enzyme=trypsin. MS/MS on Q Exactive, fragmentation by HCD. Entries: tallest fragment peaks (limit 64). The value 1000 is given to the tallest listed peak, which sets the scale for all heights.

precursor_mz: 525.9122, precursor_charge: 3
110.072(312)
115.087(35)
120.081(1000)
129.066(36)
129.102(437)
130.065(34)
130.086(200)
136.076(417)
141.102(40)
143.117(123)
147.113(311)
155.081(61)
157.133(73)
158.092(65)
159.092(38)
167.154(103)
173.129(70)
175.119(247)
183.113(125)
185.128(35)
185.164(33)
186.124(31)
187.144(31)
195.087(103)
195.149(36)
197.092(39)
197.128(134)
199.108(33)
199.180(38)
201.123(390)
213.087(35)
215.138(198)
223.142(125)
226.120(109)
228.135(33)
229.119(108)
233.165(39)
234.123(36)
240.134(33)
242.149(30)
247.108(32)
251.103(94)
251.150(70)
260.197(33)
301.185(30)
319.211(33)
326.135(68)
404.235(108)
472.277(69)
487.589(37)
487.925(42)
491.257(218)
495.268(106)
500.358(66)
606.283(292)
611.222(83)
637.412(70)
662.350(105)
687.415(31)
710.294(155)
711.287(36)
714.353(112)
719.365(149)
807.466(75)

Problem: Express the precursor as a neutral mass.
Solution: 1574.715 Da, i.e. (m/z − 1.00728) × 3.

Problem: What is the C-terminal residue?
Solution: R, that is, arginine.

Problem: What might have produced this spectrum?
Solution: GHWDDVFLDSTQR (0.99)

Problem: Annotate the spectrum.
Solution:
175.119 y1+
491.257 y4+
606.283 y5+
719.365 y6+
195.087 b2+
611.222 b5+
710.294 b6+
158.092 y1-NH3+
110.072 imm. H
120.081 imm. F
159.092 imm. W

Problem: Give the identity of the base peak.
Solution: At m/z 120.081 the ion is imm. F, which denotes the immonium ion of phenylalanine.

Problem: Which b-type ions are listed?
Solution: b2, b5 and b6.

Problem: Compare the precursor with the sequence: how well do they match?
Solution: By calculation the m/z is 525.9111, which means an error of +2.2 ppm.

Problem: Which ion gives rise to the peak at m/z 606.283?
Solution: m/z 606.283 = y5+; the last 5 residues (DSTQR), charge 1+.